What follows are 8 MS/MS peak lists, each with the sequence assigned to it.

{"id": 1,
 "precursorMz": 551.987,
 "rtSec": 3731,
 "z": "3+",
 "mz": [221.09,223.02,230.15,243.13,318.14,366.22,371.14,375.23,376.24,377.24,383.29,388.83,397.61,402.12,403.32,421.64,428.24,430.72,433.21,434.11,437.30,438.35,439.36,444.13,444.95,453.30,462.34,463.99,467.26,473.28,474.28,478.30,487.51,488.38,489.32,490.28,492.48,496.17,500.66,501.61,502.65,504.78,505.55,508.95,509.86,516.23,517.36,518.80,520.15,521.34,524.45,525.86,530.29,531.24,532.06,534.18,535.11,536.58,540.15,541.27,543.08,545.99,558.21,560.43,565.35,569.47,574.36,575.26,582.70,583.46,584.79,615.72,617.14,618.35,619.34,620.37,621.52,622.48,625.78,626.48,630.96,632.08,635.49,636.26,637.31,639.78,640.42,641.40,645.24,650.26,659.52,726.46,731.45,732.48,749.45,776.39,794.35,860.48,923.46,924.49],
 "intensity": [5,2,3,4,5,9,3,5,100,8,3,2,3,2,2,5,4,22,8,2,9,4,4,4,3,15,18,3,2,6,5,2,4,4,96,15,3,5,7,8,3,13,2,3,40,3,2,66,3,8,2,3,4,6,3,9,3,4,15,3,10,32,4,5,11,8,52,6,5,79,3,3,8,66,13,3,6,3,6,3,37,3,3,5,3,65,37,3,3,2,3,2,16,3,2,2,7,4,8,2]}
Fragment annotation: y1 = 376.24, y2 = 489.32, y3 = 618.35, y4 = 731.45, y4++ = 366.22, y5 = 860.48, y5++ = 430.72, y7++ = 509.86, b2 = 521.34, b3 = 636.26, b5 = 794.35, b6 = 923.46, b6++ = 462.34, b7++ = 518.80, b8++ = 583.46, b9++ = 639.78, b6-H2O++ = 453.30, b8-H2O++ = 574.36, b9-H2O++ = 630.96, precursor-H2O+++ = 545.99, y1 isotope = 377.24, y2 isotope = 490.28, b3 isotope = 637.31, y4 isotope = 732.48, b6 isotope = 924.49
First choice: YK(+229.16)DGTELELK(+229.16)
Chance of being right: 99%

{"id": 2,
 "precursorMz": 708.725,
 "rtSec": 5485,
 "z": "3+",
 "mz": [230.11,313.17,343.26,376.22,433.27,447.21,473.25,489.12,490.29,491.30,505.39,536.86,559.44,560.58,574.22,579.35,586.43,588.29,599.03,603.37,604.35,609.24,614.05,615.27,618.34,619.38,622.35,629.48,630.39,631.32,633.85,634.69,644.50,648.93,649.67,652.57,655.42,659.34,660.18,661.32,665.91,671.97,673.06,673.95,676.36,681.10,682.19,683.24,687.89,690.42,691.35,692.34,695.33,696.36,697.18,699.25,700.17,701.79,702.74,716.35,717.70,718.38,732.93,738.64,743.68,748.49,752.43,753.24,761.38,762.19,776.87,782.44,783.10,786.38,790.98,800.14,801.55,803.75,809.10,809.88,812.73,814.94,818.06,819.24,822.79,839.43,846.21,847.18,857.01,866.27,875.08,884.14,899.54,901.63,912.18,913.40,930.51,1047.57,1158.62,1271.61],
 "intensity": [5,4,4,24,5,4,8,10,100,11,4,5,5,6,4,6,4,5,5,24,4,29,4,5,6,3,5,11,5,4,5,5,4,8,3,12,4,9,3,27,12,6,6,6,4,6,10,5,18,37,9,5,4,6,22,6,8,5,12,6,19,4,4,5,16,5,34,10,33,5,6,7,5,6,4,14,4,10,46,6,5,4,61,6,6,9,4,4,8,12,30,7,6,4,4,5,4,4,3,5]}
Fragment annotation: y1 = 376.22, y2 = 490.29, y3 = 603.37, y4 = 690.42, y7 = 1047.57, b2 = 505.39, b4 = 748.49, b6++ = 489.12, b9++ = 661.32, b10++ = 717.70, b11++ = 761.38, b12++ = 818.06, b13++ = 875.08, y2-NH3 = 473.25, b9-H2O++ = 652.57, b11-H2O++ = 752.43, b12-H2O++ = 809.10, precursor-H2O+++ = 702.74, y2 isotope = 491.30, y3 isotope = 604.35, y4 isotope = 691.35
First choice: FK(+229.16)NEDLTDELSLNK(+229.16)
Chance of being right: 99%

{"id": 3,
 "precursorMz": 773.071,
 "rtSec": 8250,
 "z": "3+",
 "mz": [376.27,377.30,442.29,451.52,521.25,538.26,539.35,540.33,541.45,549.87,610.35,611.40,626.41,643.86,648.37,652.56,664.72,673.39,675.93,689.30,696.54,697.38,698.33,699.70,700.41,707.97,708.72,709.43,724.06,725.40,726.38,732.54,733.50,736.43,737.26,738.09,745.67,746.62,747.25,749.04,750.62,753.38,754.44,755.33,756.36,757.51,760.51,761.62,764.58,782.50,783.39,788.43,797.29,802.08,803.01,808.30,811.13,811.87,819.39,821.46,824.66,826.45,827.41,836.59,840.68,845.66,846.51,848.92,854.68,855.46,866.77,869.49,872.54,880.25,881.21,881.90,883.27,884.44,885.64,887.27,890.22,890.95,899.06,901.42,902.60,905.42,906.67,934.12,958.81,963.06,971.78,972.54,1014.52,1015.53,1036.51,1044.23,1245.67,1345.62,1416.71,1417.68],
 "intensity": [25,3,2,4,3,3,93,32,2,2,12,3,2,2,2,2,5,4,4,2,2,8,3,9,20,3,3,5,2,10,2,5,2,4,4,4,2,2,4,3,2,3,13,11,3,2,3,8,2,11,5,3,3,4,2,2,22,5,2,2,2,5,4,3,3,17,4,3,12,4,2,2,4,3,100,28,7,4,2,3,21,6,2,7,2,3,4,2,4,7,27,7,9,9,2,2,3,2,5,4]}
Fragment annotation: y1 = 376.27, y2 = 539.35, y3 = 610.35, y4 = 697.38, y5 = 754.44, b6 = 626.41, b7 = 725.40, b8 = 826.45, b10 = 1014.52, b13 = 1345.62, b14 = 1416.71, b15++ = 782.50, b16++ = 811.13, b17++ = 854.68, b18++ = 890.22, b19++ = 971.78, y5-H2O = 736.43, y17-H2O++ = 1015.53, b18-H2O++ = 881.21, y1 isotope = 377.30, y2 isotope = 540.33, y3 isotope = 611.40, y4 isotope = 698.33, b7 isotope = 726.38
First choice: IVGLDQVTGMTETAFGSAYK(+229.16)
Chance of being right: 99%

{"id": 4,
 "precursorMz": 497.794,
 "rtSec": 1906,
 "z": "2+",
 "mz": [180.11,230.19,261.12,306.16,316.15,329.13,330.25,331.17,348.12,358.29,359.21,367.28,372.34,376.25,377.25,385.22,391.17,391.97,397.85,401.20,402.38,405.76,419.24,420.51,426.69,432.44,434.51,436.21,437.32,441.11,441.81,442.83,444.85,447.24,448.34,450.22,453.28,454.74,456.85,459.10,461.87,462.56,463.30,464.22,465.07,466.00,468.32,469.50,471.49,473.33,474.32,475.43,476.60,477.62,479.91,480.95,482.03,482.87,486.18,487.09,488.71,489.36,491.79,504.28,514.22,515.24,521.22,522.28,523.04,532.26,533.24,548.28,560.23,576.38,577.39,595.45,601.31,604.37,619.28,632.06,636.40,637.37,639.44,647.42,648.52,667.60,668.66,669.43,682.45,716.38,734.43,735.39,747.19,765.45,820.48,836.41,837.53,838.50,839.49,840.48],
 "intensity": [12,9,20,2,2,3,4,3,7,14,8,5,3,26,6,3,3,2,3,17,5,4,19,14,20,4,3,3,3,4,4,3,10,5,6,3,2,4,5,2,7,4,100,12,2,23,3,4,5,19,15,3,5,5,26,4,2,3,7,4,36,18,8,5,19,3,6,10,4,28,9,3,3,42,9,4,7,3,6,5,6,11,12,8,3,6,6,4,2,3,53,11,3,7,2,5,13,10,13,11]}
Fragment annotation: y1 = 376.25, y2 = 463.30, y3 = 576.38, y4 = 647.42, y5 = 734.43, b2 = 261.12, b3 = 348.12, b4 = 419.24, b5 = 532.26, b6 = 619.28, y1-H2O = 358.29, b4-H2O = 401.20, b5-H2O = 514.22, b6-H2O = 601.31, precursor-H2O++ = 488.71, y1 isotope = 377.25, b4-H2O isotope = 402.38, y2 isotope = 464.22, b5-H2O isotope = 515.24, b5 isotope = 533.24, y3 isotope = 577.39, y4 isotope = 648.52, y5 isotope = 735.39
First choice: LM(+15.99)SAISK(+229.16)
Chance of being right: 99%

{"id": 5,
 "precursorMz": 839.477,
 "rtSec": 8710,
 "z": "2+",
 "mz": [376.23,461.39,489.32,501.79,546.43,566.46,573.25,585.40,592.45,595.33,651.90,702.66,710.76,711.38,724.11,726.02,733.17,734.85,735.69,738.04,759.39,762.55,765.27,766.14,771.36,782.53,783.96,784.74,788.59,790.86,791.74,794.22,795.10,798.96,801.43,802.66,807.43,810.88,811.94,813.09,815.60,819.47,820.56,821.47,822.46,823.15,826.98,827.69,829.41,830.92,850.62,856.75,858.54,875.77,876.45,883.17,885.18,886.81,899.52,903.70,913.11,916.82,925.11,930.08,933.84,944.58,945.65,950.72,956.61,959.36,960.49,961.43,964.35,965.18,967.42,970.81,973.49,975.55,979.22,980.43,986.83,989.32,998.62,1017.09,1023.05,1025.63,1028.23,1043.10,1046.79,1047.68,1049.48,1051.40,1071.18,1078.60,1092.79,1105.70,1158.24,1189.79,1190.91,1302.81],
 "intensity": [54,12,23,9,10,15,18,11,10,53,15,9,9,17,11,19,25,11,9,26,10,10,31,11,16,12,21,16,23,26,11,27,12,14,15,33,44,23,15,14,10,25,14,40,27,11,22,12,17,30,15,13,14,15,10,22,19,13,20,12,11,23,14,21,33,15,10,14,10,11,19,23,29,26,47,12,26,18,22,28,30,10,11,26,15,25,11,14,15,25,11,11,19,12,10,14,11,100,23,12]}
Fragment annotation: y4 = 711.38, y5 = 858.54, y8 = 1189.79, y8++ = 595.33, b4 = 489.32, b8 = 967.42, a4 = 461.39, y1 or b3 = 376.23, y9 or b11 = 1302.81, y8 isotope = 1190.91
First choice: VLYLPSFFTYAK(+229.16)
Chance of being right: 99%

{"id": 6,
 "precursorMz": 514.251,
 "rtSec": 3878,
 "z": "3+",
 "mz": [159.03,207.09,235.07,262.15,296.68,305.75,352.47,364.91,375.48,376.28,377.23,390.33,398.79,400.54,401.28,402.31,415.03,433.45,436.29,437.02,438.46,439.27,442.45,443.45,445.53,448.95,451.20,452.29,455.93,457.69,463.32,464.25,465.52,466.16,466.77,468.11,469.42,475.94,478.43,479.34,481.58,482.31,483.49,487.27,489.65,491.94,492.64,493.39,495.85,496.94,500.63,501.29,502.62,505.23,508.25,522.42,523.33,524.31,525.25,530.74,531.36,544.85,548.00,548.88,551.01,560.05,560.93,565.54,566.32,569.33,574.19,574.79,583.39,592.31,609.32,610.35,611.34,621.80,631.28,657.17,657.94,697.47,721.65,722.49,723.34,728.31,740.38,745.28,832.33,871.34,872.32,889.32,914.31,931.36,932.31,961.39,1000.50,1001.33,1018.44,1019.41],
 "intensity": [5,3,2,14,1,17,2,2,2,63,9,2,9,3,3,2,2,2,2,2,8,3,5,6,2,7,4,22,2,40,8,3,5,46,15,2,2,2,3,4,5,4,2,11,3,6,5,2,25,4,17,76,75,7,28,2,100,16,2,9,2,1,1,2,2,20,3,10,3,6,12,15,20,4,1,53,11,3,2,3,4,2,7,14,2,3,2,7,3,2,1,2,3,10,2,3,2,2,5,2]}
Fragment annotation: y1 = 376.28, y2 = 523.33, y2++ = 262.15, y3 = 610.35, y3++ = 305.75, y4++ = 398.79, y5++ = 455.93, b6 = 745.28, b7 = 931.36, b7++ = 466.16, b8 = 1018.44, b9++ = 583.39, y3-H2O = 592.31, b4-NH3 = 451.20, b8-H2O++ = 500.63, b9-H2O++ = 574.19, precursor-H2O+++ = 508.25, immonium W = 159.03, y1 isotope = 377.23, y2 isotope = 524.31, y3 isotope = 611.34, b7 isotope = 932.31, b8 isotope = 1019.41
First choice: QSHDYNWSFK(+229.16)
Chance of being right: 99%

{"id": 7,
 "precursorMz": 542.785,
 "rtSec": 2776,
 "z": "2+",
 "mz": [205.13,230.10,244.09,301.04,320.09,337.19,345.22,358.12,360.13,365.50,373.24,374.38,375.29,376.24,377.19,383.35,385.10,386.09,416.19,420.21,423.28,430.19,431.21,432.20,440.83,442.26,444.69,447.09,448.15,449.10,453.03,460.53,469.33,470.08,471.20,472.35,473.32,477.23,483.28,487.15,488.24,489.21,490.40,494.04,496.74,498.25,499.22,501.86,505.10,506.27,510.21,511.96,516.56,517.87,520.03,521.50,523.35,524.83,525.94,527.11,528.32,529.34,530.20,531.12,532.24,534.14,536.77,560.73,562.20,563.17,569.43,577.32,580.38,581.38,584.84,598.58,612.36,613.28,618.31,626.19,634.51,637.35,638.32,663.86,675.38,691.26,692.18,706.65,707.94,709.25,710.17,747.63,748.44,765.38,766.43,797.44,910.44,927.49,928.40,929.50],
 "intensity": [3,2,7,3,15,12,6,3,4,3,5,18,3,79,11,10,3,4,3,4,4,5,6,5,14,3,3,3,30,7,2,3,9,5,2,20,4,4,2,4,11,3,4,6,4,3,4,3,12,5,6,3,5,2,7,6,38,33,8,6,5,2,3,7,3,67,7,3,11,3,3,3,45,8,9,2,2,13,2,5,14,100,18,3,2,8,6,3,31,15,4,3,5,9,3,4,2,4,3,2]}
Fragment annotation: y1 = 376.24, y2 = 523.35, y3 = 580.38, y4 = 637.35, y5 = 765.38, y5++ = 383.35, y6++ = 440.83, y7++ = 469.33, b2 = 205.13, b3 = 320.09, b4 = 448.15, b5 = 505.10, b6 = 562.20, b7 = 709.25, b4-H2O = 430.19, b5-H2O = 487.15, b5-NH3 = 488.24, b7-H2O = 691.26, precursor-H2O++ = 534.14, y1 isotope = 377.19, b4 isotope = 449.10, b5-NH3 isotope = 489.21, b6 isotope = 563.17, y3 isotope = 581.38, y4 isotope = 638.32, b7 isotope = 710.17, y5 isotope = 766.43
First choice: FGDQGGFK(+229.16)
Chance of being right: 99%

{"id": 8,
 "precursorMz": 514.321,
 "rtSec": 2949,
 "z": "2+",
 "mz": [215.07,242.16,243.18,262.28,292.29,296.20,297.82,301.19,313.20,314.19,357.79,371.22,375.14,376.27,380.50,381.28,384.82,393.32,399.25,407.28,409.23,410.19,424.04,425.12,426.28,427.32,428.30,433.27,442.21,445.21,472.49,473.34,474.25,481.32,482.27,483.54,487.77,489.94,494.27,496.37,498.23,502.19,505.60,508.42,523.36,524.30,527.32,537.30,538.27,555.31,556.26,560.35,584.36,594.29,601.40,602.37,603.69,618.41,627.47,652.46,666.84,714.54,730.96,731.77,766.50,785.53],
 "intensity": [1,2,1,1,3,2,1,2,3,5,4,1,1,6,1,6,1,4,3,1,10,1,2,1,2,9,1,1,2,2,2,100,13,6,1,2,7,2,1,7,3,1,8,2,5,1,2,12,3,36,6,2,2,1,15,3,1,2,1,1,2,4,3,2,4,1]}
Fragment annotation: y1 = 376.27, y2 = 473.34, y3 = 601.40, y4 = 714.54, y4++ = 357.79, y5++ = 393.32, b3 = 314.19, b4 = 427.32, b5 = 555.31, y3-NH3 = 584.36, b4-H2O = 409.23, b5-H2O = 537.30, a4 = 399.25, a5 = 527.32, precursor-H2O++ = 505.60, b4-H2O isotope = 410.19, b4 isotope = 428.30, y2 isotope = 474.25, b5 isotope = 556.26, y3 isotope = 602.37
First choice: ELALQPK(+229.16)
Chance of being right: 98%

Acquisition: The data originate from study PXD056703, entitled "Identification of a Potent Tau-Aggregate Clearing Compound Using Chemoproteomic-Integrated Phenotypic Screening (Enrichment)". organism=Homo sapiens. Live SH-SY5Y cells treated with probe (5 µM) ± competitor (25 µM) 30 min; lysis, CuAAC click to biotin-azide, MeOH/CHCl3 precipitation, reduction/alkylation, streptavidin enrichment, on-bead trypsin digestion, TMT labelling, fractionation; Orbitrap Fusion Lumos. Sample conditions: strain: SH-SY5Y; material: cell lysate; extract: streptavidin enrichment of probe-labelled proteins. Digested with trypsin. Acquired on Orbitrap Fusion Lumos with CID. Fragment m/z values are accurate only to about 0.5.